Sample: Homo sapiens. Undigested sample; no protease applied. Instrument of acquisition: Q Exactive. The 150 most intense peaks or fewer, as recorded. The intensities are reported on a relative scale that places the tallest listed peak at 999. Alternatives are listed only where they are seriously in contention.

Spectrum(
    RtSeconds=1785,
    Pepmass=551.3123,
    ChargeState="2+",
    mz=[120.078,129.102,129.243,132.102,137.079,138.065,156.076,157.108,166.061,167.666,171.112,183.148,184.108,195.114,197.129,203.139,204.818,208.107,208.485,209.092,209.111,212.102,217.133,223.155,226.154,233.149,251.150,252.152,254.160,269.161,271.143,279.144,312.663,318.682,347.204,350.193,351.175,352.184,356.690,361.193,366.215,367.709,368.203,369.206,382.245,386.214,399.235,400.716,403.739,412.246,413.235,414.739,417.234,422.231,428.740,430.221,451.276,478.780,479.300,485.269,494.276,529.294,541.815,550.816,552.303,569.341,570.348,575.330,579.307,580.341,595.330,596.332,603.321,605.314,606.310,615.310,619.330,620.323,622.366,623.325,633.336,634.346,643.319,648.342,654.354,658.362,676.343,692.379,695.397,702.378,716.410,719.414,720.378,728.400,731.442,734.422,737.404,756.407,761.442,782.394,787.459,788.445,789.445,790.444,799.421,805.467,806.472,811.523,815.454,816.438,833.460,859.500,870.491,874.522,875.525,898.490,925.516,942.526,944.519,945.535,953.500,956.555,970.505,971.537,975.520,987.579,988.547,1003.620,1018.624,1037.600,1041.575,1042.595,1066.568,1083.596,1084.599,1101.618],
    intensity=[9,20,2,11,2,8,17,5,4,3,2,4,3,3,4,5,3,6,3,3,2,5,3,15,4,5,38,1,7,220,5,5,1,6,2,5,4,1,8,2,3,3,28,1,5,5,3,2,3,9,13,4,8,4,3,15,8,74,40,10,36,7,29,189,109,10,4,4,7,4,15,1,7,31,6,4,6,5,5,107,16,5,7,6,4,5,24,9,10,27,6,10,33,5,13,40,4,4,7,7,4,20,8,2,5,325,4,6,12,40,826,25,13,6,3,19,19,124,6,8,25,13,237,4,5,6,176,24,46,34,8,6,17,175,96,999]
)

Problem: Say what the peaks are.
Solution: 132.10 is y1 | 184.11 is a2 | 212.10 is b2 | 251.15 is y2-H2O | 252.15 is y2-H2O isotope | 254.16 is int PR | 269.16 is y2 | 350.19 is b3-H2O | 351.18 is b3-NH3 | 367.71 is y7²⁺ | 368.20 is b3 | 369.21 is b3 isotope | 382.25 is y3 | 417.23 is b8²⁺ | 479.30 is y4 | 580.34 is y5 | 595.33 is a6 | 596.33 is a6 isotope | 603.32 is int PGTPLH | 605.31 is b6-H2O | 623.33 is b6 | 692.38 is a7 | 716.41 is y7-H2O | 720.38 is b7 | 734.42 is y7 | 805.47 is a8 | 806.47 is a8 isotope | 815.45 is b8-H2O | 816.44 is b8-NH3 | 833.46 is b8 | 953.50 is b9-NH3 | 987.58 is y9 | 1101.62 is p

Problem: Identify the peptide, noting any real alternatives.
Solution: NPRPGTPLHL - firm, 99%

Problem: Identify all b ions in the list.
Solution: b2, b3, b6, b7 and b8.

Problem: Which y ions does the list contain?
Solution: y1, y2, y3, y4, y5, y7 and y9.

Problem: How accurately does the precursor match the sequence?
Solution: The mass error is +0.9 ppm, as the calculated m/z is 551.3118.

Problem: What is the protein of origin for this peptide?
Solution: Eukaryotic translation initiation factor 4E transporter (EIF4ENIF1, Q9NRA8), residues 886 to 895.